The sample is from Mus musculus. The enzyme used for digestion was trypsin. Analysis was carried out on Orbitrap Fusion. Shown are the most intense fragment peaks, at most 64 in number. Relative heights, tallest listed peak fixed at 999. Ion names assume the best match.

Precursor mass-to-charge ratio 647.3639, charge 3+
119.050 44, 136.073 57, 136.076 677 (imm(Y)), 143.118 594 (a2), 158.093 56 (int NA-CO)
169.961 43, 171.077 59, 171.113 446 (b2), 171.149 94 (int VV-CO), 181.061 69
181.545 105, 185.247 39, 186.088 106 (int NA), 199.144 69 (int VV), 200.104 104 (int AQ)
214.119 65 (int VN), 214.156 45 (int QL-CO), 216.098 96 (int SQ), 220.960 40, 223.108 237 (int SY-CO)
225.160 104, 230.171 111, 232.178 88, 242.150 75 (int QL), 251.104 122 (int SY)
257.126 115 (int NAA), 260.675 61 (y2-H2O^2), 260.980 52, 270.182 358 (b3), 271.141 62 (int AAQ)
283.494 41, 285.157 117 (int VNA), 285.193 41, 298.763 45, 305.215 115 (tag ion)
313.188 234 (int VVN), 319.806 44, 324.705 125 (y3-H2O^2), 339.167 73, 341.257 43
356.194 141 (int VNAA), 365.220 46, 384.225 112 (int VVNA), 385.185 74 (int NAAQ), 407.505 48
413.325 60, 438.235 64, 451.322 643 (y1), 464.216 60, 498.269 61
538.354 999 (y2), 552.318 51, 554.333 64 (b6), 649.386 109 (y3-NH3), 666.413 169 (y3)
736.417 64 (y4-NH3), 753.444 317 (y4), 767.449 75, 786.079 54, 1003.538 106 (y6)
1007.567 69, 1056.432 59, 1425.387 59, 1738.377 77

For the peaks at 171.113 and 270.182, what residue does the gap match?
Difference 99.069, in line with valine (V) (residue mass 99.068).

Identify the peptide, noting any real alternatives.
AVVVNAAQLASYSQSK[+304.2071] (99%)

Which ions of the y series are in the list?
y1, y2, y3, y4 and y6.

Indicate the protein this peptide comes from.
Mitochondrial 2-oxoglutarate/malate carrier protein (Slc25a11, Q9CR62), residues 191 to 206.

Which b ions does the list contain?
b2, b3 and b6.

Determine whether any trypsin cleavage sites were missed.
There are none.